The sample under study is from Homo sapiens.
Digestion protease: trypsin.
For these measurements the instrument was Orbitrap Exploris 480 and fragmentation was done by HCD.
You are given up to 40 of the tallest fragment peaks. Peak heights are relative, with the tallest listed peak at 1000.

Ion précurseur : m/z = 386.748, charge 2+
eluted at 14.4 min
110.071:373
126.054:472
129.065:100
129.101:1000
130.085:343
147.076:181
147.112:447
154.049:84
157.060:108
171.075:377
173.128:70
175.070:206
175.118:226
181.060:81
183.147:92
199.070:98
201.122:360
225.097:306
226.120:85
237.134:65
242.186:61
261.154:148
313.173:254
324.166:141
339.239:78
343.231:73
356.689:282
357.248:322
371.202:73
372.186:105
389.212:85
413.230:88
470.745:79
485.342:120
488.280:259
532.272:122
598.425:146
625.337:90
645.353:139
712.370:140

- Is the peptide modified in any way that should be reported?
  No, none.

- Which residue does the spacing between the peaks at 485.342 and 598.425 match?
  gap=113.083; residue=leucine or isoleucine (L/I); residue mass=113.084

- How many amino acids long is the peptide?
  The peptide is 7 residues long.

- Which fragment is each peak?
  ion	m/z
y1 +K	147.112
y3 +PI	357.248
y4 +K	485.342
y5 +L	598.425
y6++ +S	343.231
b2 +SS	175.070
y1-H2O	129.101
y1-NH3	130.085
y2-H2O	242.186
y3-H2O	339.239
b2-H2O	157.060
a2	147.076

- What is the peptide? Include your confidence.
  SSLKPIK
Estimated confidence: secure